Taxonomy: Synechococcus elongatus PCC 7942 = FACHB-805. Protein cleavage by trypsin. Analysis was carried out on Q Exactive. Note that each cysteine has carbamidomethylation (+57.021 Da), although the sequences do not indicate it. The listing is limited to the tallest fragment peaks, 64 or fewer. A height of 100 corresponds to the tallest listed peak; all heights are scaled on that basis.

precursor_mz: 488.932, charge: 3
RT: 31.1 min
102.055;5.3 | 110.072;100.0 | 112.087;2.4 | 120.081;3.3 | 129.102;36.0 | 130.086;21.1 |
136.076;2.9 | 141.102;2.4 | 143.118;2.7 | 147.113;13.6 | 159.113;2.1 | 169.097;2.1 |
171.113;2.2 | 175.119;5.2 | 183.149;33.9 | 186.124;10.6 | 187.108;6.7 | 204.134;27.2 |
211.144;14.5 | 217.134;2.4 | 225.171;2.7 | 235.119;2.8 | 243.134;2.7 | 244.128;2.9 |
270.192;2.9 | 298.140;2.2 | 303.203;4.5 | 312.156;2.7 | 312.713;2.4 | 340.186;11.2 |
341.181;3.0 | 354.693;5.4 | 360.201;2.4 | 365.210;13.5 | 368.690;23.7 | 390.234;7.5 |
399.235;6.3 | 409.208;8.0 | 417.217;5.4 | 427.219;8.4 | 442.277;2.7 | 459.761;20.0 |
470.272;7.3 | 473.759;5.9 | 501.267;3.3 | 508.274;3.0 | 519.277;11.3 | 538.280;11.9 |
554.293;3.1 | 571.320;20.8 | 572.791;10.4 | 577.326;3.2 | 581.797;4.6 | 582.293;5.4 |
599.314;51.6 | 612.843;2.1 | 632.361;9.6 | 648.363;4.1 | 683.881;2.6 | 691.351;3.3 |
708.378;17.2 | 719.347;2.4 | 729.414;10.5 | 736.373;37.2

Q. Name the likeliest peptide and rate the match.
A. RLEAEHPIESVGK
Match probability: 99%

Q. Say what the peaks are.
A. 110.07 (immonium H); 599.31 (b5); 736.37 (b6); 129.10 (y1-H2O); 183.15 (internal PI-CO); 204.13 (y2); 368.69 (b6++); 130.09 (y1-NH3); 571.32 (a5); 708.38 (a6); 211.14 (internal PI); 147.11 (y1); 365.21 (y7++); 538.28 (b9++); 519.28 (y5); 340.19 (internal PIE); 186.12 (y2-H2O); 729.41 (y7); 572.79 (b10-H2O++); 632.36 (y6); 427.22 (internal PIES); 390.23 (y4); 470.27 (b4); 187.11 (y2-NH3); 399.24 (b3); 473.76 (b8++); 417.22 (b7++); 582.29 (b5-NH3); 102.06 (immonium E); 581.80 (b10++); 303.20 (y3); 501.27 (y5-H2O); 244.13 (internal SVG); 270.19 (b2); 235.12 (internal HP); 442.28 (a4); 243.13 (internal LE); 719.35 (b6-NH3); 112.09 (immonium R-NH3)

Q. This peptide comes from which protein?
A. Ketol-acid reductoisomerase (NADP(+)) (ilvC, Q31MY7), residues 307 to 319; number of other genes with the same peptide: 1.